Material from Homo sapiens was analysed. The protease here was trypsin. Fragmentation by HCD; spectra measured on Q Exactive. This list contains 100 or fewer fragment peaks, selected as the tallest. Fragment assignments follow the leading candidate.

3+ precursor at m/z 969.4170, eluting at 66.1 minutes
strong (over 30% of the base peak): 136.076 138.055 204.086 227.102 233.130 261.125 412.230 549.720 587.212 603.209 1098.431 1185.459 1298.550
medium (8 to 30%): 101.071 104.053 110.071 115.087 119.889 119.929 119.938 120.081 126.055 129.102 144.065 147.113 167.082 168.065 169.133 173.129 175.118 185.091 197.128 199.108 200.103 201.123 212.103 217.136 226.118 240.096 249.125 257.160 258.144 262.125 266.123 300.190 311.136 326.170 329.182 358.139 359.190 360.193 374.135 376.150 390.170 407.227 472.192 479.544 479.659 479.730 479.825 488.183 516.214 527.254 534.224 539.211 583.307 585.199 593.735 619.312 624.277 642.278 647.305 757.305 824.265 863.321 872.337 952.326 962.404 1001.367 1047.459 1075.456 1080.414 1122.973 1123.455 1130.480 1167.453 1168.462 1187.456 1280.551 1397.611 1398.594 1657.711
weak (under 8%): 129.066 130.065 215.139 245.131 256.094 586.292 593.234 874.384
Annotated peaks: 1098.431 [y9] | 603.209 [int. PEM[Oxidation]ND] | 1185.459 [y10] | 233.130 [a2] | 1298.550 [y11] | 261.125 [b2] | 227.102 [int. PE] | 412.230 [y3] | 136.076 [Imm-Y] | 549.720 [y9(2+)] | 647.305 [b6] | 129.102 [y1-H2O] | 101.071 [Imm-Q] | 110.071 [Imm-H] | 757.305 [y6] | 1657.711 [y14] | 390.170 [b3] | 527.254 [y4] | 197.128 [b2-CH4SO] | 258.144 [y2-NH3] | 326.170 [b3-CH4SO] | 1080.414 [y9-H2O] | 534.224 [b5] | 516.214 [b5-H2O] | 147.113 [y1] | 872.337 [y7] | 374.135 [int. PEM[Oxidation]] | 201.123 [int. LS] | 642.278 [y5] | 199.108 [int. PE-CO] | 1397.611 [y12] | 1130.480 [y19(2+)] | 360.193 [int. PYV] | 104.053 [Imm-M] | 1168.462 [y10-H2O M+1] | 167.082 [int. SP-H2O] | 185.091 [int. SP] | 583.307 [b6-CH4SO] | 619.312 [a6] | 1167.453 [y10-H2O] | 593.735 [y10(2+) M+1] | 488.183 [int. PEM[Oxidation]N] | 266.123 [int. HQ] | 1280.551 [y11-H2O] | 376.150 [int. DPY] | 1001.367 [y8] | 300.190 [int. VLS] | 173.129 [int. LS-CO] | 257.160 [y2-H2O] | 624.277 [y5-H2O] | 593.234 [y10(2+)]
Peptide matches:
  M[Oxidation]LESGLPEM[Oxidation]NDPYVLSPEDDDDHQK | very strong, 99%
Mods: oxidation on M1 and oxidation on M9
Chemical formula: C121H184N30O49S2
Explained intensity: 62%
Backbone bonds with an ion: 16 of 24
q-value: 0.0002
Source protein: Zinc finger protein 384 (ZNF384, Q8TF68)
Position in protein: 199-223
Organism: Homo sapiens